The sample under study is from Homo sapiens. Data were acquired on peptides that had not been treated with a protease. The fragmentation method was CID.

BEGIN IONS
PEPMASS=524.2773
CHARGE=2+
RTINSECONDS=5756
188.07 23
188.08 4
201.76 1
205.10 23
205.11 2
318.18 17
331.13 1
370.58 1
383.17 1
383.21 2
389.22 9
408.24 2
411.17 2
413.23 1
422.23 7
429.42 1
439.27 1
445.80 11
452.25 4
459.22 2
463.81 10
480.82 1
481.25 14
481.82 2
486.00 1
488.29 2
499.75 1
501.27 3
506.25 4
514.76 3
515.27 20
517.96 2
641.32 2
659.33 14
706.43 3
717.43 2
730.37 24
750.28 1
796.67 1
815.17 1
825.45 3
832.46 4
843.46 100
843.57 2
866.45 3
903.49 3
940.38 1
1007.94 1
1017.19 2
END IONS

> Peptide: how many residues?
It contains 10 residues.

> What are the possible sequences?
GSADKTVALW (99%)

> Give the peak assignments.
205.10 is y1, 318.18 is y2, 331.13 is b4, 389.22 is y3, 413.23 is b9-H2O(2+), 422.23 is b9(2+), 452.25 is y8(2+), 459.22 is b5, 488.29 is y4, 515.27 is precursor-H2O(2+), 641.32 is b7-H2O, 659.33 is b7, 717.43 is y6, 730.37 is b8, 825.45 is b9-H2O, 832.46 is y7, 843.46 is b9, 903.49 is y8